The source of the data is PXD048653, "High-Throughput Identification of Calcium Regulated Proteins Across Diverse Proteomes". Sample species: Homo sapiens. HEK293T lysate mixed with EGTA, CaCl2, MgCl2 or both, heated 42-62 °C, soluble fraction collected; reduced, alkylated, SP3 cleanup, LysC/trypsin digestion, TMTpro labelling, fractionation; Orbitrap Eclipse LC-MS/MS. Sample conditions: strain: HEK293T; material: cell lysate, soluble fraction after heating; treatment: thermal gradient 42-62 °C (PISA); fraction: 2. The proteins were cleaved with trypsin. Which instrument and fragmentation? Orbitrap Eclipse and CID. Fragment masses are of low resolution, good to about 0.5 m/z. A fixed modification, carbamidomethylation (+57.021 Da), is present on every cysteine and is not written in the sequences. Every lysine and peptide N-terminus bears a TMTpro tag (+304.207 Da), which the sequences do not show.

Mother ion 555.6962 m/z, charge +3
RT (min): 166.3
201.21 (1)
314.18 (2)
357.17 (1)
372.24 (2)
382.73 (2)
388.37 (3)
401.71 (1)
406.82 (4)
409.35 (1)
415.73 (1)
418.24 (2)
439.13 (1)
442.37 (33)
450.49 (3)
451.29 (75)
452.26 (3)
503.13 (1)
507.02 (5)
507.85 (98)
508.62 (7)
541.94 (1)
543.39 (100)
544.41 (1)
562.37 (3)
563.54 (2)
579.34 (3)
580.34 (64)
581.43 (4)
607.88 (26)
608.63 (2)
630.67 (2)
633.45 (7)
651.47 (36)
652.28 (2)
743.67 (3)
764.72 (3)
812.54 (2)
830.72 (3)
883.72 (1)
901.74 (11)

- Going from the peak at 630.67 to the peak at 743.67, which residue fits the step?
  The spacing comes out at 113.00. That corresponds to leucine or isoleucine (L/I), residue mass 113.08.

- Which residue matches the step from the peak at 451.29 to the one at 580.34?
  Difference 129.05, in line with glutamate (E) (residue mass 129.04).

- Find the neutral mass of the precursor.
  The neutral mass is 1664.067 Da, from (m/z − 1.00728) × 3.

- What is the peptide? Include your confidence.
  LLVLSALAEK (0.99)

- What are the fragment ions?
  * 451.29 = y1
* 580.34 = y2
* 651.47 = y3
* 764.72 = y4
* 630.67 = b3
* 743.67 = b4
* 830.72 = b5
* 901.74 = b6
* 507.85 = b7²⁺
* 543.39 = b8²⁺
* 607.88 = b9²⁺
* 562.37 = y2-H2O
* 633.45 = y3-H2O
* 406.82 = b5-H2O²⁺
* 442.37 = b6-H2O²⁺
* 452.26 = y1+i
* 563.54 = y2-H2O+i
* 581.43 = y2+i
* 652.28 = y3+i

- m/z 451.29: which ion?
  The peak at m/z 451.29 comes from y1, that is, the last residue (K), charge 1+.

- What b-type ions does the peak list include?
  b3, b4, b5, b6, b7, b8 and b9.